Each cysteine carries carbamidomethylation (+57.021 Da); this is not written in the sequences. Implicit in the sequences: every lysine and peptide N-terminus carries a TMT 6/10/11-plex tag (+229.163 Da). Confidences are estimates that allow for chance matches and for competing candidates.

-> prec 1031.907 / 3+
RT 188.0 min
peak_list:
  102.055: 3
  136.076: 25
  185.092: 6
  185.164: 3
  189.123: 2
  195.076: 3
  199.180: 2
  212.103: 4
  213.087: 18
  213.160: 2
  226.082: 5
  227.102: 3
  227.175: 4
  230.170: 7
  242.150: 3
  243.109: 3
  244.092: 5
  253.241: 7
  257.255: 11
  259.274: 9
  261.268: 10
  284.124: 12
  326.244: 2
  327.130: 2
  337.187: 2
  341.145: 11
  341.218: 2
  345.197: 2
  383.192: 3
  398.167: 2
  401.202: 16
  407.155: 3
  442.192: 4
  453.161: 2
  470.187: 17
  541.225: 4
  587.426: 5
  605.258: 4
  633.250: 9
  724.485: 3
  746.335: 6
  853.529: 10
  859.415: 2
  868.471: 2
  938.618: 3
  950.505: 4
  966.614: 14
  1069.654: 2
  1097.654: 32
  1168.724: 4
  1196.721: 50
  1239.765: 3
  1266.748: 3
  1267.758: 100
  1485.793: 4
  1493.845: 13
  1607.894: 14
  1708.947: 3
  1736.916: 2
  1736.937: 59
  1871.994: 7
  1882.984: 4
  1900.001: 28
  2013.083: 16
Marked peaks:
m/z 189.123: y2+
m/z 401.202: y4+
m/z 587.426: b1+
m/z 724.485: b2+
m/z 853.529: b3+
m/z 966.614: b4+
m/z 1097.654: b5+
m/z 1196.721: b6+
m/z 1267.758: b7+
m/z 1493.845: b9+
m/z 1607.894: b10+
m/z 1736.937: b11+
m/z 1900.001: b12+
m/z 950.505: b12++
m/z 2013.083: b13+
m/z 383.192: y4-H2O+
m/z 1882.984: b12-NH3+
m/z 938.618: a4+
m/z 1069.654: a5+
m/z 1168.724: a6+
m/z 1239.765: a7+
m/z 1708.947: a11+
m/z 1871.994: a12+
m/z 185.092: internal PD-CO
m/z 185.164: internal IV-CO
m/z 199.180: internal LL-CO
m/z 212.103: internal NP
m/z 213.087: internal PD
m/z 213.160: internal IV
m/z 226.082: internal EN-H2O
m/z 227.102: internal PE
m/z 227.175: internal LL
m/z 242.150: internal IQ
m/z 243.109: internal QN
m/z 244.092: internal EN
m/z 284.124: internal PDA
m/z 326.244: internal LIV
m/z 327.130: internal NPD
m/z 341.145: internal PEN
m/z 341.218: internal VIQ
m/z 398.167: internal NPDA
m/z 407.155: internal NEY
m/z 470.187: internal PENE
m/z 633.250: internal PENEY
m/z 746.335: internal PENEYL
m/z 102.055: imm(E)
m/z 136.076: imm(Y)
m/z 230.170: tag ion
Call: KHEIMVAPENEYLLIVIQNPDAV (near certain, 99%)
Mods: only the fixed ones
Formula: C135[13C]8H231N31[15N]2O40S
Bond coverage: 14 of 22
Source protein: Dynein light chain roadblock (MGAL_10B074721, A0A8B6BRC4)
Taxon: Mytilus galloprovincialis
Precursor neutral mass: 3092.699 Da

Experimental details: In terms of species, the sample is from Mytilus galloprovincialis. Protease: trypsin. These spectra were measured on LTQ Orbitrap Elite.